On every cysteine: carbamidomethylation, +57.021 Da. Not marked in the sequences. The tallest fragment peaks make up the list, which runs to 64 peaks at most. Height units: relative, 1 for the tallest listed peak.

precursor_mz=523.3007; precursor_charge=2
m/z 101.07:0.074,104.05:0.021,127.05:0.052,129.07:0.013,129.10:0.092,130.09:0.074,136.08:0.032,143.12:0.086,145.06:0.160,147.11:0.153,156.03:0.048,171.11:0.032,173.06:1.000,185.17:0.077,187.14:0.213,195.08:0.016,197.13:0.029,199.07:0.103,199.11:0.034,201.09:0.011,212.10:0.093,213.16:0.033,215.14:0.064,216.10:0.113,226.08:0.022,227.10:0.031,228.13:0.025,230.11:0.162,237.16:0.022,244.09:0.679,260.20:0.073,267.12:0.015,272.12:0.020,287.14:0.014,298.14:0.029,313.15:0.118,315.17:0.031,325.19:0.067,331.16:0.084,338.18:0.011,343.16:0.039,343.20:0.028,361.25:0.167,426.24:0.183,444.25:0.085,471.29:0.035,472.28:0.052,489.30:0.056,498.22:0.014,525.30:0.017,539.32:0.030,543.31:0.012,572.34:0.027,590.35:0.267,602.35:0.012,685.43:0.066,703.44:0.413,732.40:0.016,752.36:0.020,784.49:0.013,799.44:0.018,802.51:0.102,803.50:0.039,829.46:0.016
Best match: DGAVLTQTIK
ID confidence: 99%
Alternative assignments: nothing close
Monoisotopic mass: 1044.5815 Da; Bond coverage: 8 of 9; Source protein: Elongation factor P (efp, A0AA87NMJ5); Location: 46-55; Residues the ladder does not order: D1-G2
Fragment ions:
101.07,imm(Q)
129.07,GA internal
129.10,y_1-H2O
130.09,y_1-NH3
143.12,AV-CO internal
145.06,a_2
147.11,y_1
171.11,AV internal
173.06,b_2
185.17,VL-CO internal
187.14,LT-CO internal
197.13,LT-H2O internal
212.10,TQ-H2O internal
213.16,VL internal
215.14,LT internal
216.10,a_3
226.08,b_3-H2O
228.13,GAV internal
230.11,TQ internal
244.09,b_3
260.20,y_2
313.15,TQT-H2O internal
315.17,a_4
325.19,LTQ-H2O internal
331.16,TQT internal
343.16,b_4
343.20,LTQ internal
361.25,y_3
444.25,LTQT internal
471.29,y_4-H2O
472.28,y_4-NH3
489.30,y_4
572.34,y_5-H2O
590.35,y_5
685.43,y_6-H2O
703.44,y_6
784.49,y_7-H2O
802.51,y_7

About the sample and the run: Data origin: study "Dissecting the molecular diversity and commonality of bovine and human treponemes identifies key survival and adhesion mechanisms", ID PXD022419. Sample conditions: organism: Treponema sp. T19; material: cell pellet. Digestion enzyme: trypsin. Instrument of acquisition: Q Exactive.